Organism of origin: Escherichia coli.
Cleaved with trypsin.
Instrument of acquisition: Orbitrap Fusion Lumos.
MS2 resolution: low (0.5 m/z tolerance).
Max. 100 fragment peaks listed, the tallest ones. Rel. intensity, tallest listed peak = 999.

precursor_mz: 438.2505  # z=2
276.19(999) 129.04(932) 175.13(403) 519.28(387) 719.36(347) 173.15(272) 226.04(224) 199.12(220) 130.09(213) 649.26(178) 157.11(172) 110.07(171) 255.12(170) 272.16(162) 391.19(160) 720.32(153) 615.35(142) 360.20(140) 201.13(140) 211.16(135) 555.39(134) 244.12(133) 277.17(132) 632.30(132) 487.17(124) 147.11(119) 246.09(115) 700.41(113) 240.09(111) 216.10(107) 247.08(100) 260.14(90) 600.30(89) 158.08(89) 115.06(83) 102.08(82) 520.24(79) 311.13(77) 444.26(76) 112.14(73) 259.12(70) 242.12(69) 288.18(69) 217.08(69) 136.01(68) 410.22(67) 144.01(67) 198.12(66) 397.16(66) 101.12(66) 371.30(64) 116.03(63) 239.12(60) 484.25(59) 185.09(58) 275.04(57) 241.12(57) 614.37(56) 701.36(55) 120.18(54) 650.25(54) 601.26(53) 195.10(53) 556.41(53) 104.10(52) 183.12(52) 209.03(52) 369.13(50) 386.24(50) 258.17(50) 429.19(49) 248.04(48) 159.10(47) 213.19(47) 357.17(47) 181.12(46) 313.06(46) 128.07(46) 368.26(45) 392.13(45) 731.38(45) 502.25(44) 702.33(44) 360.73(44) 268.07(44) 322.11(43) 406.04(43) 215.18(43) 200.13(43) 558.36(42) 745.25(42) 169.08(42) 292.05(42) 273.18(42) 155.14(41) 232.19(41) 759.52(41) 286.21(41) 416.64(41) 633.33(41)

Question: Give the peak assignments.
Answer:
175.13 → y1 +R
276.19 → y2 +T
391.19 → y3 +D
519.28 → y4 +K
260.14 → y4^2
632.30 → y5 +I
719.36 → y6 +S
360.20 → y6^2
157.11 → b1 +[Carbamyl]-I
244.12 → b2 +S
357.17 → b3 +I
600.30 → b5 +KD
258.17 → y2-H2O
259.12 → y2-NH3
502.25 → y4-NH3
614.37 → y5-H2O
615.35 → y5-NH3
226.04 → b2-H2O
129.04 → a1
216.10 → a2
392.13 → y3 M+1
520.24 → y4 M+1
633.33 → y5 M+1
720.32 → y6 M+1

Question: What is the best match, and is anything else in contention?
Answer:
#1 [Carbamyl]-ISIKDTR [90%]

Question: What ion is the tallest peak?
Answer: Assignment for m/z 276.19: y2, i.e. the last 2 residues (TR), charge 1+.